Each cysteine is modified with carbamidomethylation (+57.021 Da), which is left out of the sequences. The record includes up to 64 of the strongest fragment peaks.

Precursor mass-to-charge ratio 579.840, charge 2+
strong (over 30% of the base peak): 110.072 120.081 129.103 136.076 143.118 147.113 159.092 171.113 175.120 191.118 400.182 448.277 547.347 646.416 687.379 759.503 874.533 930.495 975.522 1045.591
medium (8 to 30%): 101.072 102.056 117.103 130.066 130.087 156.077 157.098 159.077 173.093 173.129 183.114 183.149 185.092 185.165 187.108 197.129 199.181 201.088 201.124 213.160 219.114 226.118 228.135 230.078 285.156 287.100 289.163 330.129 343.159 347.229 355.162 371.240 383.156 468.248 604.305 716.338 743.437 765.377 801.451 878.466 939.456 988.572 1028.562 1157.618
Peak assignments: 147.113 y1 | 347.229 y3 | 448.277 y4 | 547.347 y5 | 646.416 y6 | 759.503 y7 | 874.533 y8 | 988.572 y9 | 1045.591 y10 | 171.113 b2 | 285.156 b3 | 400.182 b4 | 129.103 y1-H2O | 130.087 y1-NH3 | 1028.562 y10-NH3 | 383.156 b4-NH3 | 143.118 a2 | 287.100 int GND | 343.159 int NDL
Peptide: LGNDLVVTSIK, 99%
Mods: none
Elemental formula: C51H91N13O17
Explained intensity: 41%
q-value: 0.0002
Protein's organism: Trypanosoma brucei
Observed mass: 1157.665 Da

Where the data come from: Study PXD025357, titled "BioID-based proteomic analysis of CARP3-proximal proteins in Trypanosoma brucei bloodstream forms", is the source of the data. Source species: Trypanosoma brucei. Recorded for this sample: material: cells; time: bloodstream form. Protease: trypsin. Data were collected on Q Exactive. Fragments with a clear isotope pattern were recalculated as singly charged ions.